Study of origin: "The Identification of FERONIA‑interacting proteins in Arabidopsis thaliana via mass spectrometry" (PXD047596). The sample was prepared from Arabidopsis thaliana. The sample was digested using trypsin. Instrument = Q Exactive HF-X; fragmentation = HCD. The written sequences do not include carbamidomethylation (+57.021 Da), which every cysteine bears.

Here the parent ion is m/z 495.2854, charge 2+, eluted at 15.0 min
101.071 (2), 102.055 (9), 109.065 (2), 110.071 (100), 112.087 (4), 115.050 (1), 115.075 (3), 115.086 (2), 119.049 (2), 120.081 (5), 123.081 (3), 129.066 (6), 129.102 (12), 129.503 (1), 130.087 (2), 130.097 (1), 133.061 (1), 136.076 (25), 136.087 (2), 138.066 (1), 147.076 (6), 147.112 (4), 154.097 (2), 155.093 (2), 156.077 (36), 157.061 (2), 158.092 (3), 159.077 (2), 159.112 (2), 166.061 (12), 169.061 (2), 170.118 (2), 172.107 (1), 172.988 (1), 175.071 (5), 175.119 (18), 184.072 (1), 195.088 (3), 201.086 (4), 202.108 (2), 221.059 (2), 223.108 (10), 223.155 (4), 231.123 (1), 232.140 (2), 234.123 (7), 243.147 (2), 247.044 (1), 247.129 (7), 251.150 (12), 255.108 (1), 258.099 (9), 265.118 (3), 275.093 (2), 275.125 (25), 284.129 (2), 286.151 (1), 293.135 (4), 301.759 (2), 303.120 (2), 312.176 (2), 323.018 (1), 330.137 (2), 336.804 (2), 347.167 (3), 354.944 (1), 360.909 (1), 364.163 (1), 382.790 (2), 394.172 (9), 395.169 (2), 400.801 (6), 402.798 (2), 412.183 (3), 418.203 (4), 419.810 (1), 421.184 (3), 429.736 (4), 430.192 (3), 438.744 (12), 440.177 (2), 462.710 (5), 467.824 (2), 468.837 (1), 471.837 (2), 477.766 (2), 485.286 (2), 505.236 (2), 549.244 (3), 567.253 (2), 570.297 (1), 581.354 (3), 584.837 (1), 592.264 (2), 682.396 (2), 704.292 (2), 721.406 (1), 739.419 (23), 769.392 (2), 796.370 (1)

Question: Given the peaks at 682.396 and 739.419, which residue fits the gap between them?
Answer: Observed 57.023, residue mass 57.021, matched to glycine (G).

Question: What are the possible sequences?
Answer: IHGTGIVHR (98%)

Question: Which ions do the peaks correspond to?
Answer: 175.119 = y1; 312.176 = y2; 581.354 = y5; 682.396 = y6; 739.419 = y7; 438.744 = y8^2; 251.150 = b2; 158.092 = y1-17; 721.406 = y7-18; 429.736 = y8-18^2; 223.155 = a2; 110.071 = imm. H; 112.087 = imm. R-17

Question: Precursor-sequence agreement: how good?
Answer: Referenced to the computed m/z of 495.2856, the error is -0.4 ppm.

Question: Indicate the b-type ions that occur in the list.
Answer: b2.

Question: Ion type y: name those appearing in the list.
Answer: y1, y2, y5, y6, y7 and y8.